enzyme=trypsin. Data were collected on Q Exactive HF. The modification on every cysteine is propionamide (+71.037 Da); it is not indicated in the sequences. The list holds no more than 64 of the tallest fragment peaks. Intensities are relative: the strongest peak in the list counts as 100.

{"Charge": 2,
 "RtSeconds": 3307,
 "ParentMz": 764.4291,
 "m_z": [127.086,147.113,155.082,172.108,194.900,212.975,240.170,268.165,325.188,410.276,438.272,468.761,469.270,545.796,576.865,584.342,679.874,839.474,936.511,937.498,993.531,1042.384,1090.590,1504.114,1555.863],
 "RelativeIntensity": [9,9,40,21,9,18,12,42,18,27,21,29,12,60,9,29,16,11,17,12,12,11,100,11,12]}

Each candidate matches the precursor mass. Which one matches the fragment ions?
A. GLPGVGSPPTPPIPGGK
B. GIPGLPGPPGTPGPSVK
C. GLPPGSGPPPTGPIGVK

The answer is B. b and y ions matched: 3 for A, 10 for B and 2 for C.

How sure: 0.90
Alternatives: GPIGLPGPPGTPGPSVK (confidence 0.05)
Assigned peaks under the best match: 1090.59 [y12]; 545.80 [y12 2+]; 268.17 [b3]; 155.08 [PG internal]; 584.34 [y6]; 468.76 [y10 2+]; 410.28 [a5]; 438.27 [b5]; 325.19 [b4]; 936.51 [y10]; 993.53 [y11]; 240.17 [a3]; 147.11 [y1]; 127.09 [PG-CO internal]